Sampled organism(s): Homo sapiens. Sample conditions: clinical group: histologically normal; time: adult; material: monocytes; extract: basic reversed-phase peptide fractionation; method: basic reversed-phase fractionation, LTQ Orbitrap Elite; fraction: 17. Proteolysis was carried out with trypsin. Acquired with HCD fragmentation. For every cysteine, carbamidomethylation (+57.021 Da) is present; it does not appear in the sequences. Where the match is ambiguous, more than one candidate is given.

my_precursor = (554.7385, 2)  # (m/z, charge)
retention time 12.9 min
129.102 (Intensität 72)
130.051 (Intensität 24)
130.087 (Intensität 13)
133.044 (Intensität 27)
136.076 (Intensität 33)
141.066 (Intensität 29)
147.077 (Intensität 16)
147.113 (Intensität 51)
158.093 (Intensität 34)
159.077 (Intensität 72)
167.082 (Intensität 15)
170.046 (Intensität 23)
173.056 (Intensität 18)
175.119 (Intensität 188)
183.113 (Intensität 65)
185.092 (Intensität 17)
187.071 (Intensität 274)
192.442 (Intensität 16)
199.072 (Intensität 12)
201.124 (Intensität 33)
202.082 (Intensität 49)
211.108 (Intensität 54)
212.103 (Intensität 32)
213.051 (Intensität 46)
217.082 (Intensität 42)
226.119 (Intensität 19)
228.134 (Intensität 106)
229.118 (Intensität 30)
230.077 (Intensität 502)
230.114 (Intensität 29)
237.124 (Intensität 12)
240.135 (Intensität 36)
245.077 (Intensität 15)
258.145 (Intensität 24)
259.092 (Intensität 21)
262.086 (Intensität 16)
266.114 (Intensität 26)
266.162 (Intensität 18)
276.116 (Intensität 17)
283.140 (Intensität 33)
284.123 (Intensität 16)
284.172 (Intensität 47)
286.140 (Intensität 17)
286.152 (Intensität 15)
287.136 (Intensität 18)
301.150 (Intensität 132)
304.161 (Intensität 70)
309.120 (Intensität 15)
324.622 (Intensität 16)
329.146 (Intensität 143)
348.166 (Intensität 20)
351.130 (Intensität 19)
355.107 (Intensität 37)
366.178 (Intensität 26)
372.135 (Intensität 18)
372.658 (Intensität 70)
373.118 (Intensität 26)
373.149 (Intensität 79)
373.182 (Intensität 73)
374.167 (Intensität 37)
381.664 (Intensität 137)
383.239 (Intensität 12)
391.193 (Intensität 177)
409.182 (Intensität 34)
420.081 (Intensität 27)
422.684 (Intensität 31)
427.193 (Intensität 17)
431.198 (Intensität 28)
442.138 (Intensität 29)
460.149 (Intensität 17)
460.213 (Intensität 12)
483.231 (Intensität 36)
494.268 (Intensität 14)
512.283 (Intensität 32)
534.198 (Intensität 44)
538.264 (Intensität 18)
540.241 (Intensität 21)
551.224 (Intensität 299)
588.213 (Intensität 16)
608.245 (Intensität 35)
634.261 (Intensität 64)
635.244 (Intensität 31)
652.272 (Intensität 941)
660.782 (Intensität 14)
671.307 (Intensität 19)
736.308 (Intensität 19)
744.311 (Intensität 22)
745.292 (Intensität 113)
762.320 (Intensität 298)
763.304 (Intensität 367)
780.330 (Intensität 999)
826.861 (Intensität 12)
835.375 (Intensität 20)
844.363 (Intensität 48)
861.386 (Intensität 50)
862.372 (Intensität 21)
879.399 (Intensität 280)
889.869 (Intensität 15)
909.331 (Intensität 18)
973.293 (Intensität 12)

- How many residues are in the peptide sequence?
  Peptide length = 9 residues.

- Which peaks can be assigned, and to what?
  y6 780.33, y5 652.27, b2 230.08, y6-NH3 763.30, y4 551.22, y6-H2O 762.32, y7 879.40, y1 175.12, y3 391.19, b3 329.15, y6-H2O^2+ 381.66, a3 301.15, int VQ 228.13, y3-H2O 373.18, y2 304.16, y5-H2O 634.26, int EV-H2O 211.11, y7-H2O 861.39, a2 202.08, y4-NH3 534.20, int SE 217.08, y3-NH3 374.17, y1-NH3 158.09, int EV-CO 201.12, int QT-H2O 212.10, y5-NH3 635.24, int EV 229.12, int QT 230.11, y7-H2O^2+ 431.20, immonium C(cam) 133.04, y7-NH3 862.37, b5-H2O 540.24, y2-NH3 287.14, y4^2+ 276.12, int TC 262.09, y2-H2O 286.15, int SE-H2O 199.07

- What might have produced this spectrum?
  {"(+43.01)-GEVQTCSER": 0.99}

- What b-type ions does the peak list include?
  b2 and b3.

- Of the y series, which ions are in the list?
  y1, y2, y3, y4, y5, y6 and y7.

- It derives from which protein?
  V-type immunoglobulin domain-containing suppressor of T-cell activation (VSIR, Q9H7M9), residues 78 to 86.

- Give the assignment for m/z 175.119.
  Peak at m/z 175.119, assigned y1: the last residue (R), charge 1+.